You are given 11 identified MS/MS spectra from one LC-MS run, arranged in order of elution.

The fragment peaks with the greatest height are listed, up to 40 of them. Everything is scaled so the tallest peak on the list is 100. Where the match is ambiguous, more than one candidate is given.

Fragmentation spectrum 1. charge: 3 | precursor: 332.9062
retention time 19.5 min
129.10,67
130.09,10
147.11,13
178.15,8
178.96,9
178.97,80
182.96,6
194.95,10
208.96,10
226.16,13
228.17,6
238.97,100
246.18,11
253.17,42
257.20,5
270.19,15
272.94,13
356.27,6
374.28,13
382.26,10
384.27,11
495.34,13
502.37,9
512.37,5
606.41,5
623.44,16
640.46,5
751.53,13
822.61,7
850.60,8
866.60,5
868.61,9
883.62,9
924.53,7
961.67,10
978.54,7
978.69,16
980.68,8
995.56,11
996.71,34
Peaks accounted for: y1-H2O 129.10, y1-NH3 130.09, y1 147.11, y2-H2O 228.17, y2 246.18, b2-NH3 253.17, b2 270.19, y3-H2O 356.27, y3 374.28, internal-RPK 382.26, b4 495.34, y4 502.37, b5-NH3 606.41, b5 623.44, b6 751.53, a7 822.61, b7 850.60, y7-NH3 866.60, y7 883.62, precursor 996.71
Possible sequences:
1) LRPKKKVK (prob. 0.99)
Calculated mass: 995.6968 Da
Taxon: Homo sapiens
Neutral mass: 995.697 Da

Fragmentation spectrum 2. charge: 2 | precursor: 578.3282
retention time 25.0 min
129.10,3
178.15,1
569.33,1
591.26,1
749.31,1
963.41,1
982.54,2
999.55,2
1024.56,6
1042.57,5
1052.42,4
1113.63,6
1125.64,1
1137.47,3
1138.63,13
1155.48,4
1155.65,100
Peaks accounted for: precursor-H2O 2+ 569.33, y8-NH3 982.54, y8 999.55, b8 1024.56, precursor 1155.65
Possible sequences:
1) RRSAYPHRL (prob. 0.90)
Calculated mass: 1154.6421 Da
Taxon: Homo sapiens
Neutral mass: 1154.642 Da

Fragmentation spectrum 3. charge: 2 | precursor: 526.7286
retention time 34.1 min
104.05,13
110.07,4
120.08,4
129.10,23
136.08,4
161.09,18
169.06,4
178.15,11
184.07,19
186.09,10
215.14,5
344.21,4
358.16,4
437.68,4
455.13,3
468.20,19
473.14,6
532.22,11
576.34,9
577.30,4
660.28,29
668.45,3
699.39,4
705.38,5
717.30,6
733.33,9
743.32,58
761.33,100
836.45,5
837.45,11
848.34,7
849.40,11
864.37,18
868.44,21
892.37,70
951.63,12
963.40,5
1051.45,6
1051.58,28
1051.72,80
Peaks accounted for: imm M 104.05, y2 161.09, b7-H2O 2+ 437.68, b4 532.22, b5 660.28, a6 733.33, b6-H2O 743.32, b6 761.33, a7 864.37, b7 892.37, b8 963.40
Possible sequences:
1) REMDQTMAA (prob. 0.99)
Calculated mass: 1051.4427 Da
Taxon: Homo sapiens
Neutral mass: 1051.443 Da

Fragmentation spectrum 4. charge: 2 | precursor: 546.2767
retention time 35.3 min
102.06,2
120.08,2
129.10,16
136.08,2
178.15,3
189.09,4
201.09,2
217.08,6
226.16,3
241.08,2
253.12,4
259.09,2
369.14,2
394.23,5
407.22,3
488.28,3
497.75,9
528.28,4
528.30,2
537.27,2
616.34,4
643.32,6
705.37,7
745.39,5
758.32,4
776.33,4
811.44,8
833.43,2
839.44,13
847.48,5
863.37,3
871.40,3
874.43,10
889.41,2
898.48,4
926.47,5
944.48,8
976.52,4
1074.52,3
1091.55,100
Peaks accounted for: imm E 102.06, imm F 120.08, a2 217.08, y2 253.12, precursor-H2O 2+ 537.27, b5 643.32, a7 811.44, b7 839.44, y7 847.48, a8 898.48, b8 926.47, y8 976.52, precursor 1091.55
Possible sequences:
1) DENRKPVSF (prob. 0.99)
Calculated mass: 1090.5407 Da
Taxon: Homo sapiens
Neutral mass: 1090.539 Da

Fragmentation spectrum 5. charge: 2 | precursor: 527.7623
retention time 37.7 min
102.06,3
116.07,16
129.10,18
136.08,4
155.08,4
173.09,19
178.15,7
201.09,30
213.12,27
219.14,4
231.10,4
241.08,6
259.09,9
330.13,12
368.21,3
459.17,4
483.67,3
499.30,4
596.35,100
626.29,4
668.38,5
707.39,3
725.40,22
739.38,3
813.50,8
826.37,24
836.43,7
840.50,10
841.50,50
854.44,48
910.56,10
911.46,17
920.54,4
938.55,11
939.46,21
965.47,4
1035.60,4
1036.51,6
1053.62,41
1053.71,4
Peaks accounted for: imm E 102.06, y1 116.07, a2 173.09, b2 201.09, internal-EE-CO 231.10, internal-EE-H2O 241.08, internal-EE 259.09, b3 330.13, internal-PNR 368.21, b4 459.17, y4 499.30, y5 596.35, y6-H2O 707.39, y6 725.40, b7 826.37, y7-H2O 836.43, y7 854.44, a8 911.46, b8 939.46, y8-H2O 965.47
Possible sequences:
1) AEEEPNRIP (prob. 0.99)
Calculated mass: 1053.5091 Da
Taxon: Homo sapiens
Neutral mass: 1053.510 Da

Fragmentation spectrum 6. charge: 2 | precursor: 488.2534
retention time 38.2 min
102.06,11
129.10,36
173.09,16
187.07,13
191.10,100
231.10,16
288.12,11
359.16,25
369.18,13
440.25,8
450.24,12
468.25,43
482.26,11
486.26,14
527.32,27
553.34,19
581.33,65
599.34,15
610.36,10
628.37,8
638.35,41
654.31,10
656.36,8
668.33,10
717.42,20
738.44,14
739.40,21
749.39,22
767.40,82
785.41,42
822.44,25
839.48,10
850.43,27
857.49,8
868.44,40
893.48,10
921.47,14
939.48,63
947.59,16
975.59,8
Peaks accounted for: a1 102.06, y2-H2O 173.09, internal-GE 187.07, y2 191.10, a2 231.10, internal-GET 288.12, y4-H2O 359.16, b3-H2O 369.18, b4-H2O 468.25, b4 486.26, b5-H2O 581.33, b5 599.34, a6 628.37, b6-H2O 638.35, b6 656.36, y7 717.42, b7-H2O 767.40, b7 785.41, b8-H2O 868.44
Possible sequences:
1) EEKVLGETA (prob. 0.99)
Calculated mass: 974.4920 Da
Taxon: Homo sapiens
Neutral mass: 974.492 Da

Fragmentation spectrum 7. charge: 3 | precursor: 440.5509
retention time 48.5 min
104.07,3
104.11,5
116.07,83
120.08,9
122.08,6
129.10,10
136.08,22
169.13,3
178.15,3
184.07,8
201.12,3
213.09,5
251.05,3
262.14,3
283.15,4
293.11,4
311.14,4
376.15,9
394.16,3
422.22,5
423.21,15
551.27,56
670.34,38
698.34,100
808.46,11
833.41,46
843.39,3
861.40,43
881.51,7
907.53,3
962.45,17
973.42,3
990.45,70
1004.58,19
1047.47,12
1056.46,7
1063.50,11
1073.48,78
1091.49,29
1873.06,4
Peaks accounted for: y1 116.07, imm F 120.08, imm Y 136.08, internal-FY-CO 283.15, internal-YE 293.11, internal-FY 311.14, internal-YET-H2O 376.15, internal-YET 394.16, b3 423.21, b4 551.27, a5 670.34, b5 698.34, a6 833.41, b6-H2O 843.39, b6 861.40, a7 962.45, b7-NH3 973.42, b7 990.45, a8 1063.50, b8-H2O 1073.48, b8 1091.49
Possible sequences:
1) REHQFYETLP (prob. 0.99)
Calculated mass: 1318.6306 Da
Taxon: Homo sapiens
Neutral mass: 1318.631 Da

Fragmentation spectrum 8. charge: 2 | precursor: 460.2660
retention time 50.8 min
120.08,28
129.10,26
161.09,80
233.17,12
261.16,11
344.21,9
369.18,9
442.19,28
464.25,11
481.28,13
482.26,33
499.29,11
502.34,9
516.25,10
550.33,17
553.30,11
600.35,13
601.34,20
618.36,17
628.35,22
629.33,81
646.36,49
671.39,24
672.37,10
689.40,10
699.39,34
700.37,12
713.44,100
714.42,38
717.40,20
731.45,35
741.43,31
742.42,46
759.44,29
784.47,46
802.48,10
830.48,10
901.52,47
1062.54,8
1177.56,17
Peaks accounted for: imm F 120.08, y2 161.09, internal-IF-CO 233.17, internal-IF 261.16, b3-NH3 369.18, b4-H2O 481.28, b4-NH3 482.26, b4 499.29, internal-KIFI 502.34, a5 618.36, b5-H2O 628.35, b5-NH3 629.33, b5 646.36, a6 731.45, b6-H2O 741.43, b6-NH3 742.42, b6 759.44, a7 802.48, b7 830.48
Possible sequences:
1) QEKIFIAA (prob. 0.99)
Calculated mass: 918.5175 Da
Taxon: Homo sapiens
Neutral mass: 918.517 Da

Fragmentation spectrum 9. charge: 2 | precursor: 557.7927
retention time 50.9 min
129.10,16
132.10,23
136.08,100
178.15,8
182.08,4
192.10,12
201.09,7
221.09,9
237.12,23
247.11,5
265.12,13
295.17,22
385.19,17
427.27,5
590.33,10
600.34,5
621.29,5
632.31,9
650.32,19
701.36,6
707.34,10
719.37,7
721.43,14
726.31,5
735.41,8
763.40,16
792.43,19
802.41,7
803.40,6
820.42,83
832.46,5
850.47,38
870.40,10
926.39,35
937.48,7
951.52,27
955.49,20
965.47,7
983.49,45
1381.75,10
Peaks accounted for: y1 132.10, imm Y 136.08, internal-GY 221.09, a2 237.12, b2-H2O 247.11, b2 265.12, y2 295.17, internal-KQIG 427.27, b5-H2O 632.31, b5 650.32, y6 721.43, a6 735.41, b6 763.40, a7 792.43, b7-H2O 802.41, b7-NH3 803.40, b7 820.42, y7-H2O 832.46, y7 850.47, y8 951.52, a8 955.49, b8-H2O 965.47, b8 983.49
Possible sequences:
1) YTEKQIGYL (prob. 0.99)
Calculated mass: 1113.5706 Da
Neutral mass: 1113.571 Da

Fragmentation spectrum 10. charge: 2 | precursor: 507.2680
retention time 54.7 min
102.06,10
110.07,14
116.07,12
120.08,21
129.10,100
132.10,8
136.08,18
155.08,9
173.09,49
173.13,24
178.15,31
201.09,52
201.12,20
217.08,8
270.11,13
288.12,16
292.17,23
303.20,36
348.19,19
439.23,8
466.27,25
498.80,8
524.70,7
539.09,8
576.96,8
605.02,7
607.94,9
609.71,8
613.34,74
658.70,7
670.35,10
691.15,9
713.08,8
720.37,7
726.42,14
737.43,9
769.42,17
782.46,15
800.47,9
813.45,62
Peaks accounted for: imm E 102.06, imm F 120.08, imm Y 136.08, a2 173.09, internal-SI-CO 173.13, b2 201.09, internal-SI 201.12, internal-ES 217.08, b3-H2O 270.11, b3 288.12, internal-YK 292.17, y3 303.20, internal-SIF 348.19, internal-FYK 439.23, y4 466.27, y5 613.34, y6 726.42, y7 813.45
Possible sequences:
1) AESIFYKGV (prob. 0.99)
Calculated mass: 1012.5229 Da
Taxon: Homo sapiens
Neutral mass: 1012.521 Da

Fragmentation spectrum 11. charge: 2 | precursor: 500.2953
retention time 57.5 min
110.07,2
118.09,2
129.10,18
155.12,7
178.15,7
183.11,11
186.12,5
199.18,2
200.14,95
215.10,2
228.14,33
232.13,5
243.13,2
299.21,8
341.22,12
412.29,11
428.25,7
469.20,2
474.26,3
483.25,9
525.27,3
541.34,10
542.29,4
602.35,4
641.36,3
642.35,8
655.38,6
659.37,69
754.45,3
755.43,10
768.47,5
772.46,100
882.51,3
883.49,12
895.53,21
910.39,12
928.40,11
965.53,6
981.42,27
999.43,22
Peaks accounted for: y1 118.09, internal-GK 186.12, a2 200.14, y2-NH3 215.10, b2 228.14, y2 232.13, internal-IE 243.13, internal-IGK 299.21, b3 341.22, internal-LIGK 412.29, internal-GKIE 428.25, y4 474.26, y5 602.35, y6-H2O 641.36, y6-NH3 642.35, y6 659.37, y7-H2O 754.45, y7-NH3 755.43, b7 768.47, y7 772.46, b8 882.51
Possible sequences:
1) NLIGKIENV (prob. 0.99)
Calculated mass: 998.5760 Da
Taxon: Homo sapiens
Neutral mass: 998.576 Da

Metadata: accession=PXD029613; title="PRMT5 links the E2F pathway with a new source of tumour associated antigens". The sample is from Homo sapiens. The peptides were not produced by a protease digestion step. Data acquired on Orbitrap Fusion Lumos.